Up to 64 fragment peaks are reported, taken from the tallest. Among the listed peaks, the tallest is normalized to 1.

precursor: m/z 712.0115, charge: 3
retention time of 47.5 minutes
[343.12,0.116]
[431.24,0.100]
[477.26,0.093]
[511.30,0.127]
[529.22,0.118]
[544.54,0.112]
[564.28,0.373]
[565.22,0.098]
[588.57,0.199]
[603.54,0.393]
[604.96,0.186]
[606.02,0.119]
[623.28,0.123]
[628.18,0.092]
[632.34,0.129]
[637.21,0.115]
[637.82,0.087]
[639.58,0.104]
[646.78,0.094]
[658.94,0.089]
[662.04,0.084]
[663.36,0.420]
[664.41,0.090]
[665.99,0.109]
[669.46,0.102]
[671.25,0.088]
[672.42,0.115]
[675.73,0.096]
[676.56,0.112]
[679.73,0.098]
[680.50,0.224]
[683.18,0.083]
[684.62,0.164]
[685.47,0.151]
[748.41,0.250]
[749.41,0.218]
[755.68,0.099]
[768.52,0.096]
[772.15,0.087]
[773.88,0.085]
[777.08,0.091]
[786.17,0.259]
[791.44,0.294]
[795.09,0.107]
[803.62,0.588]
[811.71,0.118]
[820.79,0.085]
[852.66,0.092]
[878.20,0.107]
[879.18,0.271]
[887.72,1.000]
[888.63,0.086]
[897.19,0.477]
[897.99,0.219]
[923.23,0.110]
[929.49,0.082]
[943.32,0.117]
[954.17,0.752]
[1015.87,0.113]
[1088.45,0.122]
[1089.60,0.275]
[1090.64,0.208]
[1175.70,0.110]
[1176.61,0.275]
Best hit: STTAPAPESSPGFLQVSNDTK
Probability: 0.99
Close rivals: -
Formula: C91H144N24O35; Calculated monoisotopic mass: 2133.0226 Da; Intensity explained: 37%; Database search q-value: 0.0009; Observed mass: 2133.013 Da; Stretches of unproven order: S1-T3, P5-A6, P7-S9, P11-L14, N18-K21
Matched peaks:
y4 477.26
b6-H2O 511.30
b6 529.22
y5 564.28
y5 M+1 565.22
y11++ 603.54
y12++ 646.78
y6 663.36
y6 M+1 664.41
b14++ 672.42
b16++ 786.17
y7 791.44
y15++ 803.62
y17++ 887.72
y18++ 923.23
b10 929.49

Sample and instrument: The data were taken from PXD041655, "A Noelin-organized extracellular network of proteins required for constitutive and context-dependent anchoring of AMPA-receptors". Species listed for the study: Mus musculus and Rattus norvegicus. Sample details: method: Orbitrap Elite, nanoLC-MS/MS, CID top-10, positive; genotype: wild type; treatment: affinity purification with anti-GluA1-4 antibody mix. The protease here was trypsin. Tandem mass spectra were obtained by CID. Low-resolution MS/MS; allow 0.5 m/z on fragment masses.